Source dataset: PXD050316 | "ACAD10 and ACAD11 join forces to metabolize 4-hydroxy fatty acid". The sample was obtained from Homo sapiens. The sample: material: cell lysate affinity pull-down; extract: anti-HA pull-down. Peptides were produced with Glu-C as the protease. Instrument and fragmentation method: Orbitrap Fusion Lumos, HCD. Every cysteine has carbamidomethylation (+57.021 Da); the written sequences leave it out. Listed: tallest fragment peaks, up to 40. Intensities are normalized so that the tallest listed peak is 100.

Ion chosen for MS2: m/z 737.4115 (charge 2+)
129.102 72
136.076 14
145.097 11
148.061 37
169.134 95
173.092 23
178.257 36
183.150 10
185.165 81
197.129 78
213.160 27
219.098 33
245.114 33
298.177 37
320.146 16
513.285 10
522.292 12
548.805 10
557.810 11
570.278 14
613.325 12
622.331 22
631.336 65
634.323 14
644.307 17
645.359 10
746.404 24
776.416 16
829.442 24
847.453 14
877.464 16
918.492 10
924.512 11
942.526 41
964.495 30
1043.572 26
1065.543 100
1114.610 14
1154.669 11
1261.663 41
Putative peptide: VIPVTSTTNKITAE
Conf.: 99%
Formula: C64H112N16O23
Matched intensity: 62%
Source protein: Pre-mRNA 3'-end-processing factor FIP1 (FIP1L1, Q6UN15)
Location: 201-214
Residues whose order the peaks leave open: V1-I2, P3-V4, T8-I11
Marked peaks:
129.102 72 [none]
136.076 14 [none]
145.097 11 [internal-TA-CO]
148.061 37 [y1]
169.134 95 [internal-PV-CO]
173.092 23 [internal-TA]
178.257 36 [none]
183.150 10 [none]
185.165 81 [a2]
197.129 78 [internal-PV]
213.160 27 [b2]
219.098 33 [y2]
245.114 33 [none]
298.177 37 [internal-PVT]
320.146 16 [y3]
513.285 10 [none]
522.292 12 [none]
548.805 10 [none]
557.810 11 [none]
570.278 14 [none]
613.325 12 [none]
622.331 22 [y12-H2O++]
631.336 65 [y12++]
634.323 14 [none]
644.307 17 [none]
645.359 10 [none]
746.404 24 [none]
776.416 16 [y7]
829.442 24 [none]
847.453 14 [none]
877.464 16 [y8]
918.492 10 [none]
924.512 11 [none]
942.526 41 [none]
964.495 30 [y9]
1043.572 26 [none]
1065.543 100 [y10]
1114.610 14 [none]
1154.669 11 [none]
1261.663 41 [y12]